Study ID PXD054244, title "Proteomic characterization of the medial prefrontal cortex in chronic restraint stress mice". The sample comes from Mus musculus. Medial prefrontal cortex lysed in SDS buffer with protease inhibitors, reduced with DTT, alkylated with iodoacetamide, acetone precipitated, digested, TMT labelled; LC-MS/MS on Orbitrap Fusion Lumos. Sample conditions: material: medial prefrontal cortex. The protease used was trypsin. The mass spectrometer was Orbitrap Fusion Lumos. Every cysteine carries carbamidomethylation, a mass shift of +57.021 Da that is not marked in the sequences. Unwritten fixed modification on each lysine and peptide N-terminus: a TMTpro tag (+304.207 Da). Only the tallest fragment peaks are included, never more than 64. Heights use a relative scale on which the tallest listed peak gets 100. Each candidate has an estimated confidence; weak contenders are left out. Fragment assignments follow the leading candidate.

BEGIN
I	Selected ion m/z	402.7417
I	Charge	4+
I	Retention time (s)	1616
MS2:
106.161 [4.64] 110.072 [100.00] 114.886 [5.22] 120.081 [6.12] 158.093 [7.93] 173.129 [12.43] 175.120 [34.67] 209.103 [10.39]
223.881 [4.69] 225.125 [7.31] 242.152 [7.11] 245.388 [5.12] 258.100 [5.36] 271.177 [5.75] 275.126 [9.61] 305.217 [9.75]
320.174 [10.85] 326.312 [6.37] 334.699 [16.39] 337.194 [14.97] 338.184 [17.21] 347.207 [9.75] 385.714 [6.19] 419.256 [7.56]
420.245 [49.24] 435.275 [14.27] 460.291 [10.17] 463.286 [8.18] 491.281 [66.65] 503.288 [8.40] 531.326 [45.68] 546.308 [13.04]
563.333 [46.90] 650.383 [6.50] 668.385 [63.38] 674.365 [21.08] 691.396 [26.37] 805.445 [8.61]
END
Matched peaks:
mz,ion
110.072,Imm-H
158.093,y1-NH3
175.120,y1
209.103,HA internal
275.126,HH internal
305.217,intact tag
320.174,SIH-H2O internal
334.699,y6²⁺
338.184,SIH internal
347.207,y3
419.256,b1
460.291,y4
503.288,y9²⁺
531.326,y5
650.383,y6-H2O
668.385,y6
805.445,y7
Leading candidate: NAISIHHALATR
Probability: 0.99
Runners-up: none close
Chemical formula: C64[13C]7H119N21[15N]2O19; Monoisotopic mass: 1606.9228 Da; Error: +9.2 ppm; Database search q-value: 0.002; From protein: PH and SEC7 domain-containing protein 1 (Psd, Q5DTT2); Protein positions: 815-826; Stretches of unproven order: A2-I3, S4-I5, A10-T11